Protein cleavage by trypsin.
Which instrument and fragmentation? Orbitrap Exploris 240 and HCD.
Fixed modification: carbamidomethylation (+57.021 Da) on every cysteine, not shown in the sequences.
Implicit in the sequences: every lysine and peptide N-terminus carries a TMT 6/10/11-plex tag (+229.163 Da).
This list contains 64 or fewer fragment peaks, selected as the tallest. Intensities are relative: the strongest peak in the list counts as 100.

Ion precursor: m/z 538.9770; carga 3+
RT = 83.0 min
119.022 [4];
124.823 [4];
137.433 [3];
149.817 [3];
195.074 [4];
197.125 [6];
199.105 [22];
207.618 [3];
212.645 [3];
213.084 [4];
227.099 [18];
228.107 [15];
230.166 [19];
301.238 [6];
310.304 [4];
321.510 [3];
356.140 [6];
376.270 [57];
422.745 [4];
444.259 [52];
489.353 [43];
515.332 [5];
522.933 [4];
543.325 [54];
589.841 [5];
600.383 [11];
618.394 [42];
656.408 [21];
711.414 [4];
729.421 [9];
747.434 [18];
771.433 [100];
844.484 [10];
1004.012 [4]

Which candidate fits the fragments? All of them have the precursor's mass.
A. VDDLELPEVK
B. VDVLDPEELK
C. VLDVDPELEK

Best fit: B
b and y ions matched: 2 for A, 10 for B and 7 for C.

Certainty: 99%
Fragment ions: PE-28 internal (199.105); DP internal (213.084); PE internal (227.099); cleaved tag (230.166); a1 (301.238); PEE internal (356.140); y1 (376.270); y5(2+) (422.745); b2 (444.259); y2 (489.353); a3 (515.332); b3 (543.325); y3-18 (600.383); y3 (618.394); b4 (656.408); y4-18 (729.421); y4 (747.434); b5 (771.433); y5 (844.484)